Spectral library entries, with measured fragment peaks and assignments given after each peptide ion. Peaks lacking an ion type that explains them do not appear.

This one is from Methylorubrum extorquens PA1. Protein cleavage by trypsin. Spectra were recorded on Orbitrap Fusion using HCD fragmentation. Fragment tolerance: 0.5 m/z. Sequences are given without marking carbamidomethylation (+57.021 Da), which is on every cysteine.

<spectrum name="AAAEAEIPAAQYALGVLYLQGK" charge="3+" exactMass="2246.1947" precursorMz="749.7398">
<mz_array>129.20 136.11 143.21 204.15 445.29 448.23 543.36 656.38 657.39 721.43 796.81 824.33 877.66 990.66 1061.67</mz_array>
<intensity_array>0.301 1.000 0.354 0.337 0.405 0.262 0.617 0.570 0.261 0.622 0.431 0.266 0.813 0.426 0.446</intensity_array>
<label>"y1-H2O" "immonium Y" "b2" "y2" "y4" "b10(2+)" "b6" "b7" "b7 M+1" "y6" "y15(2+)" "b9" "y8" "y9" "y10"</label>
</spectrum>
P(correct): 0.99

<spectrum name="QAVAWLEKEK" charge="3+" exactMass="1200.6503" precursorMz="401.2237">
<mz_array>147.16 159.02 281.18 323.83 404.19 416.98 452.45 515.32 533.24 646.39 647.48</mz_array>
<intensity_array>0.304 0.872 0.264 0.395 0.591 0.377 0.765 0.266 0.505 1.000 0.301</intensity_array>
<label>"y1" "immonium W" "b3-H2O" "y5(2+)" "y3" "y6(2+)" "y7(2+)" "y4-H2O" "y4" "y5" "y5 M+1"</label>
</spectrum>
P(correct): 0.99

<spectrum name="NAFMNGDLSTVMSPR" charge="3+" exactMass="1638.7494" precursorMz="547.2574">
<mz_array>120.21 158.11 175.12 186.18 333.12 359.16 490.17 491.22 589.44 750.31</mz_array>
<intensity_array>0.316 0.370 0.137 0.142 0.261 0.376 1.000 0.139 0.341 0.216</intensity_array>
<label>"immonium F" "a2" "y1" "b2" "b3" "y3" "y4" "y4 M+1" "y5" "b7"</label>
</spectrum>
P(correct): 0.99

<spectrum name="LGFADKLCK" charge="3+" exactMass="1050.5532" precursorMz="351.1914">
<mz_array>120.18 129.19 143.05 147.10 171.14 307.17 332.30 367.72 420.19 441.20 548.29 549.25 663.45 734.41 735.46</mz_array>
<intensity_array>1.000 0.392 0.112 0.149 0.092 0.363 0.083 0.166 0.124 0.122 0.142 0.065 0.089 0.323 0.112</intensity_array>
<label>"immonium F" "y1-H2O" "a2" "y1" "b2" "y2" "y5(2+)" "y6(2+)" "y3" "y7(2+)" "y4" "y4 M+1" "y5" "y6" "y6 M+1"</label>
</spectrum>
P(correct): 0.99

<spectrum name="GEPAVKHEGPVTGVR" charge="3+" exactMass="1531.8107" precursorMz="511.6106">
<mz_array>159.05 169.14 175.18 187.05 331.19 449.76 476.28 505.78 590.15 625.52 674.02 685.50 951.63</mz_array>
<intensity_array>0.170 0.070 0.170 0.095 0.081 1.000 0.083 0.080 0.106 0.228 0.630 0.115 0.079</intensity_array>
<label>"a2" "b2-H2O" "y1" "b2" "y3" "y13(3+)" "y9(2+)" "prec-H2O(3+)" "y11(2+)" "y12(2+)" "y13(2+)" "y7" "y9"</label>
</spectrum>
P(correct): 0.99